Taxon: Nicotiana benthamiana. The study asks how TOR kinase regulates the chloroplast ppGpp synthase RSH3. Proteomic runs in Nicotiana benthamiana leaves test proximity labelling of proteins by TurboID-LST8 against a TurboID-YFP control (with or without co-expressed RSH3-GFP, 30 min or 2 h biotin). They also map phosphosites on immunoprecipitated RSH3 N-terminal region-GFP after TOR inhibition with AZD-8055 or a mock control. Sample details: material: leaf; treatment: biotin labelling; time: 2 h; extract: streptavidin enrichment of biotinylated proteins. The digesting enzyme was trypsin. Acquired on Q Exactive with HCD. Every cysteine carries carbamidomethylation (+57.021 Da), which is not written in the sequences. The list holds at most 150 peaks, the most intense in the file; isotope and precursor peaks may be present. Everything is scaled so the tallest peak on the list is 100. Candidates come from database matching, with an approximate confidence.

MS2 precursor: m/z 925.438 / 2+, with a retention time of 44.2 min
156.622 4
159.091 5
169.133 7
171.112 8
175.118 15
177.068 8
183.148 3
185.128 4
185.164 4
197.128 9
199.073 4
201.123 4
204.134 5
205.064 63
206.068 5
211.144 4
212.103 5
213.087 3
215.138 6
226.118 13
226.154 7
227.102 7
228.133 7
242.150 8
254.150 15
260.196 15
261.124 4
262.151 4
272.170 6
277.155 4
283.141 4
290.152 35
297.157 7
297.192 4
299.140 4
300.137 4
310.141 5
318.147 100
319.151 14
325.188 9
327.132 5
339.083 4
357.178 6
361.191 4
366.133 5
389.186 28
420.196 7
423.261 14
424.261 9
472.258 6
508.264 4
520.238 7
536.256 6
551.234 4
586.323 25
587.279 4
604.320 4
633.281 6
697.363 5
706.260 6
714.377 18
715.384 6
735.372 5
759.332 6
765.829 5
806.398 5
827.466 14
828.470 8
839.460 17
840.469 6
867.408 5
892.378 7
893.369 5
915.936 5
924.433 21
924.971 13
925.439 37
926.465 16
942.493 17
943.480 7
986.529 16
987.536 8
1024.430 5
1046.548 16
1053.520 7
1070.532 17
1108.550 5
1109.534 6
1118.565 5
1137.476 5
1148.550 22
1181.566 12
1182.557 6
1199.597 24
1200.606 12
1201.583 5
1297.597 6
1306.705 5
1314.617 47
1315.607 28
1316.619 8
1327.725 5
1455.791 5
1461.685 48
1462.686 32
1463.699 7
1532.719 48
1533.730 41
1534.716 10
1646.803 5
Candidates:
#1 M[+15.9949]GLAFDEQDLQYYIK	secure
Mods: oxidation on M1; Formula: C84H124N18O27S; Calculated mass: 1848.8604 Da; Intensity explained: 61%; Backbone bonds with an ion: 11 of 14; Residues the ladder does not order: M1-G2, E7-Q8, I14-K15
Peak labels:
- y2, 260.20
- y3, 423.26
- y4, 586.32
- y5, 714.38
- y6, 827.47
- y7, 942.49
- y9, 1199.60
- y10, 1314.62
- y11, 1461.69
- y12, 1532.72
- b2, 205.06
- b3, 318.15
- b4, 389.19
- b5, 536.26
- y5-NH3, 697.36
- y8-NH3, 1053.52
- y9-H2O, 1181.57
- y10-NH3, 1297.60
- b3-CH4SO, 254.15
- b3-H2O, 300.14
- b4-CH4SO, 325.19
- b5-CH4SO, 472.26
- b6-CH4SO, 587.28
- a2, 177.07
- a3, 290.15
- a4, 361.19
- prec++, 925.44
- int. GL, 171.11
- int. LA, 185.13
- int. LQ, 242.15
- int. YI, 277.16
- int. YY-CO, 299.14
- int. YY, 327.13
- int. QDL, 357.18
- int. DLQY, 520.24
- b2 isotope, 206.07
- b3 isotope, 319.15
- y5 isotope, 715.38
- y6 isotope, 828.47
- y9 isotope, 1200.61
- y11 isotope, 1462.69
- y11 2nd isotope, 1463.70
- y12 isotope, 1533.73